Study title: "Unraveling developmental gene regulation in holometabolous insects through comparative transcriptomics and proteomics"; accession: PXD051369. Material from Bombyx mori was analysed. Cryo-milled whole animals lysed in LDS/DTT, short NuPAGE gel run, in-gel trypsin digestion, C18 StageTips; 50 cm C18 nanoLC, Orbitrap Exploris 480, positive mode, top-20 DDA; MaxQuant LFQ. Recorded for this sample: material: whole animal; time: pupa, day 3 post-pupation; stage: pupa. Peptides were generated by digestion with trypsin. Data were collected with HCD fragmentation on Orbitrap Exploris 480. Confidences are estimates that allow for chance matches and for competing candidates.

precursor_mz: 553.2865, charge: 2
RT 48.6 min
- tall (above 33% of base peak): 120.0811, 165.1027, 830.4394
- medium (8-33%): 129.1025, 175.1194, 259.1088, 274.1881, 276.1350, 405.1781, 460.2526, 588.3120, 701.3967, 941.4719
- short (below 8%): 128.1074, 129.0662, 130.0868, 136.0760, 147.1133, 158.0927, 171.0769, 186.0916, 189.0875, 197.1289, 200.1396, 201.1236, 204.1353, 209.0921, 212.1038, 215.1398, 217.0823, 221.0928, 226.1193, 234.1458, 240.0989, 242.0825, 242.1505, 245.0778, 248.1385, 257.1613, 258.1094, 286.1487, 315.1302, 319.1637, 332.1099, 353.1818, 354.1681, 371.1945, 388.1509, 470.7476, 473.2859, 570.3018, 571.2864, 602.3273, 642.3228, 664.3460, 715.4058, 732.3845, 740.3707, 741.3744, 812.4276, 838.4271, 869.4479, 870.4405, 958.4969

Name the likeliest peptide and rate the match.
#1 FQELQGEVR (confidence 99%)

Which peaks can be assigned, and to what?
175.1194 is y1; 274.1881 is y2; 460.2526 is y4; 588.3120 is y5; 701.3967 is y6; 830.4394 is y7; 958.4969 is y8; 276.1350 is b2; 405.1781 is b3; 158.0927 is y1-17; 257.1613 is y2-17; 570.3018 is y5-18; 571.2864 is y5-17; 286.1487 is y5-17(2+); 812.4276 is y7-18; 941.4719 is y8-17; 470.7476 is y8-18(2+); 259.1088 is b2-17; 388.1509 is b3-17; 248.1385 is a2; 240.0989 is QE-18 internal; 242.1505 is LQ internal; 258.1094 is QE internal; 315.1302 is QGE internal; 353.1818 is QEL-18 internal; 371.1945 is QEL internal; 120.0811 is imm(F)

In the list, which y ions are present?
y1, y2, y4, y5, y6, y7 and y8.

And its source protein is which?
Nesprin-1 (A0A8R2LZE5), residues 4434 to 4442; number of other genes with the same peptide: 8.

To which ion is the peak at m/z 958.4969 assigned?
Peak at m/z 958.4969, assigned y8: the last 8 residues (QELQGEVR), charge 1+.